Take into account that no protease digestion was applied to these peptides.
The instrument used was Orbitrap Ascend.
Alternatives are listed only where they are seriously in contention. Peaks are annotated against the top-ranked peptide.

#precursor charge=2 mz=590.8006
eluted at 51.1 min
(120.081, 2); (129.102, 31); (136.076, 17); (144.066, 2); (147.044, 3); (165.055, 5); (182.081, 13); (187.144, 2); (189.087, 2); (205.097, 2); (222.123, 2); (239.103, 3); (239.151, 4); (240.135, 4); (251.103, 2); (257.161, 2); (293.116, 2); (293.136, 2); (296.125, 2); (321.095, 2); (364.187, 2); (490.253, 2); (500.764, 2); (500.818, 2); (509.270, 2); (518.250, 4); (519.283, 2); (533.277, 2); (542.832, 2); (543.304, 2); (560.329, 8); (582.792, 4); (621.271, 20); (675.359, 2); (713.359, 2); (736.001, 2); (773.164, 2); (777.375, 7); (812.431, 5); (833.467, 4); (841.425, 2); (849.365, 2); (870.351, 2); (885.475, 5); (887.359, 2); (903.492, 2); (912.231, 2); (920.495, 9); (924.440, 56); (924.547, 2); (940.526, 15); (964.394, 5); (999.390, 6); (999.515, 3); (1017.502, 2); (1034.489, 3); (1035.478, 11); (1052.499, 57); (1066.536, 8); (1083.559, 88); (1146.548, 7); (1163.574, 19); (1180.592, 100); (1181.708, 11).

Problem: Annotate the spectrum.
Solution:
182.081 y1 +Y
239.103 y2 +G
296.125 y3 +G
621.271 y6 +PPM
777.375 y7 +R
924.440 y8 +F
1052.499 y9 +Q
257.161 b2 +KQ
560.329 b4 +FR
885.475 b7 +PPM
999.515 b9 +GG
1035.478 y9-NH3
239.151 b2-H2O
240.135 b2-NH3
543.304 b4-NH3
1180.592 precursor
120.081 Imm-F
136.076 Imm-Y

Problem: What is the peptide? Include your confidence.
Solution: KQFRPPMGGY [very high, 99%]

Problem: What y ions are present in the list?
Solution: y1, y2, y3, y6, y7, y8 and y9.

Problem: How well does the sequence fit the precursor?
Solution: The deviation from the calculated m/z of 590.8002 is +0.6 ppm.

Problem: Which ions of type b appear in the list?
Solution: b2, b4, b7 and b9.

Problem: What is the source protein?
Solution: ADP-sugar pyrophosphatase (NUDT5, Q9UKK9), residues 81 to 90.